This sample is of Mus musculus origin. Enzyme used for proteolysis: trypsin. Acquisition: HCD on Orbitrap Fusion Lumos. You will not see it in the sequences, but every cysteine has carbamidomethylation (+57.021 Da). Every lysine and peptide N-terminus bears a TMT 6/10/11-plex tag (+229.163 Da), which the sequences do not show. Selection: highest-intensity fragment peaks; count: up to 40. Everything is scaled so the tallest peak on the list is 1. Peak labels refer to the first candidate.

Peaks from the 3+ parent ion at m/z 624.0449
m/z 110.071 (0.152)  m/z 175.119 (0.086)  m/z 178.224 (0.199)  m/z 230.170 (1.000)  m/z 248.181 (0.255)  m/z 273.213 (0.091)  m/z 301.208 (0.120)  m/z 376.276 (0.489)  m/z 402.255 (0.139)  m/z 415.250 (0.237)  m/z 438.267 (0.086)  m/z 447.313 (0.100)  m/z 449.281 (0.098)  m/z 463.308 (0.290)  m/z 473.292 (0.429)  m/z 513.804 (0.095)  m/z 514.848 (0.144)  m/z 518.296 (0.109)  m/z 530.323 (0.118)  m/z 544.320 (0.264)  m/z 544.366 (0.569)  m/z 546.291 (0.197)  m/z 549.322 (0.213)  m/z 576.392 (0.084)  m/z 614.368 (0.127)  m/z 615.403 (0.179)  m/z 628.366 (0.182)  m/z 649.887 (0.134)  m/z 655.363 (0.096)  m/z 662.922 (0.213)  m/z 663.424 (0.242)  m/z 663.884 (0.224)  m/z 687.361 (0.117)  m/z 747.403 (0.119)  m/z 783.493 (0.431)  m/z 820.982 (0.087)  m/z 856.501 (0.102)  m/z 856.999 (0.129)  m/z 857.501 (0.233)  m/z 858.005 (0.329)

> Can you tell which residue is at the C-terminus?
It is lysine (K).

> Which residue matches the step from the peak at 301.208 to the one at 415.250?
The observed gap, 114.042, agrees with the residue mass of asparagine (N), 114.043.

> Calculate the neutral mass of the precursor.
First m/z − 1.00728, then × 3: 1869.113 Da.

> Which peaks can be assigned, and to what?
y1 +K = 376.276 | y2 +A = 447.313 | y3 +P = 544.366 | y4 +A = 615.403 | y6 +PA = 783.493 | y9++ +PSK = 662.922 | b1 +A = 301.208 | b2 +N = 415.250 | b3 +M = 546.291 | b6++ +PSK = 544.320 | b8++ +PA = 628.366 | b9++ +A = 663.884 | a1 = 273.213 | a3 = 518.296 | cleaved tag = 230.170 | y9++ isotope = 663.424

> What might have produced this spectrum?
{"ANMPSKPAAPAK": 0.99}

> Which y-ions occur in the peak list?
y1, y2, y3, y4, y6 and y9.

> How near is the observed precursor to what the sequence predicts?
Calculated m/z 624.0444 implies an error of +0.7 ppm.

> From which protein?
Cytoskeleton-associated protein 5 (Ckap5, A2AGT5), residues 1078 to 1089.

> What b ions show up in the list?
b1, b2, b3, b6, b8 and b9.